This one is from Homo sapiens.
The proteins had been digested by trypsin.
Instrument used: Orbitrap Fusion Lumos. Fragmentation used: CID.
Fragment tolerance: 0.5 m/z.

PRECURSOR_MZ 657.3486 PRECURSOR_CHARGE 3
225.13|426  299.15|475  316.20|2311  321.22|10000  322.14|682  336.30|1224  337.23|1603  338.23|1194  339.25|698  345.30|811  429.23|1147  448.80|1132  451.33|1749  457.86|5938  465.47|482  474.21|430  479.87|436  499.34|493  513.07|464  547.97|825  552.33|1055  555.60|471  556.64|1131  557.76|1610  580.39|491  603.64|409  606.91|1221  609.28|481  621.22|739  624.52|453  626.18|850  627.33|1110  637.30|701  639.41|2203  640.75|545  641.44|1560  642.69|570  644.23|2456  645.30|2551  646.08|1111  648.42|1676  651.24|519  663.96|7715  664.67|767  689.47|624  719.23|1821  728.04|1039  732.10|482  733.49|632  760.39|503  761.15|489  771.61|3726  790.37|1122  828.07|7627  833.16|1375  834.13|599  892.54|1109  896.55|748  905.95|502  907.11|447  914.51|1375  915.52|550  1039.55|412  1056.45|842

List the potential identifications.
WELSQPDSIPQHTK(tmtpro) (99%)

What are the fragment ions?
316.20 [b2]; 345.30 [y3^2+]; 429.23 [b3]; 451.33 [y1]; 457.86 [y5^2+]; 552.33 [y2]; 557.76 [y7^2+]; 627.33 [b5-17]; 641.44 [b11^2+]; 644.23 [b5]; 663.96 [y9^2+]; 689.47 [y3]; 728.04 [y10^2+]; 760.39 [b13^2+]; 771.61 [y11^2+]; 828.07 [y12^2+]; 892.54 [y13^2+]; 896.55 [y5-18]; 914.51 [y5]; 915.52 [y5 isotope]; 1056.45 [b9]

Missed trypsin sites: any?
There are none.